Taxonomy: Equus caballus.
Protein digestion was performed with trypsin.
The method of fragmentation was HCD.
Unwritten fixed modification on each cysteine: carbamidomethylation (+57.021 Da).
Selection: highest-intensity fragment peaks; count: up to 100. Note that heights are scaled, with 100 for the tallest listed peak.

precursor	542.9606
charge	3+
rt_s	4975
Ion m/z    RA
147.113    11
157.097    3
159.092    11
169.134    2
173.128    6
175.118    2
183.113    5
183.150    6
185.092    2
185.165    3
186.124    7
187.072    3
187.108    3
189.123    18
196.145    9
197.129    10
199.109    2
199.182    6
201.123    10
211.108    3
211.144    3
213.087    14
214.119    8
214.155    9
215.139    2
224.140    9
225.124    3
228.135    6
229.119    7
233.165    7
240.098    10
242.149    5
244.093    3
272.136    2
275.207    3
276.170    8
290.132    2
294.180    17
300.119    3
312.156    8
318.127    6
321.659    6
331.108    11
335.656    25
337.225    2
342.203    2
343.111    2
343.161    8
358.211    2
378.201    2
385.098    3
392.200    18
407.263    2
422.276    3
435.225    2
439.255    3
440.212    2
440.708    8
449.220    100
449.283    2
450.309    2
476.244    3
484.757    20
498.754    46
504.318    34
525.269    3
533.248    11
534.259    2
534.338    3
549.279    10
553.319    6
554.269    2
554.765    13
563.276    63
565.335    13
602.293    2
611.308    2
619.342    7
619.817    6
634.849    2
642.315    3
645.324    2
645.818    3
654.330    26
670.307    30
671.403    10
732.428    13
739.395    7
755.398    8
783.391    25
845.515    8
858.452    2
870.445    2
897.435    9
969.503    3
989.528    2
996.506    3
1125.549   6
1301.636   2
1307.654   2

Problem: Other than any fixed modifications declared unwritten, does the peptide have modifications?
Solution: The answer is no.

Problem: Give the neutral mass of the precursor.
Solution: Neutral mass: 1625.860 Da; formula: (m/z − 1.00728) × 3.

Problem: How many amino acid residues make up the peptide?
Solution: Number of residues: 14.

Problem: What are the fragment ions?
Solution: 189.123 [y2], 272.136 [b2], 533.248 [b4], 670.307 [b5], 335.656 [b5 2+], 783.391 [b6], 392.200 [b6 2+], 897.435 [b7], 449.220 [b7 2+], 996.506 [b8], 498.754 [b8 2+], 1125.549 [b9], 563.276 [b9 2+], 619.817 [b10 2+], 440.212 [b7-H2O 2+], 440.708 [b7-NH3 2+], 554.269 [b9-H2O 2+], 554.765 [b9-NH3 2+], 611.308 [b10-NH3 2+], 1307.654 [b11-H2O], 654.330 [b11-H2O 2+], 642.315 [a5], 755.398 [a6], 173.128 [int. LS-CO], 183.113 [int. LS-H2O], 186.124 [int. NV-CO], 201.123 [int. LS], 211.108 [int. VE-H2O], 214.119 [int. NV], 228.135 [int. IN], 229.119 [int. VE], 342.203 [int. VEL], 343.161 [int. NVE]

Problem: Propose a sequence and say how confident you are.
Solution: RDFNHINVELSLLG
Conf.: confident, 99%
Other candidates: -

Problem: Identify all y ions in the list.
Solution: y2.

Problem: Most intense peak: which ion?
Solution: The annotation at m/z 449.220 is b7 2+, which stands for the first 7 residues (RDFNHIN), charge 2+.

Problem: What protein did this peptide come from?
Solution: Large ribosomal subunit protein uL6 (RPL9, A0A9L0RMS9), residues 124 to 137.

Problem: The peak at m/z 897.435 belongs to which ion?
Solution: mz=897.435; ion=b7; description=the first 7 residues (RDFNHIN), charge 1+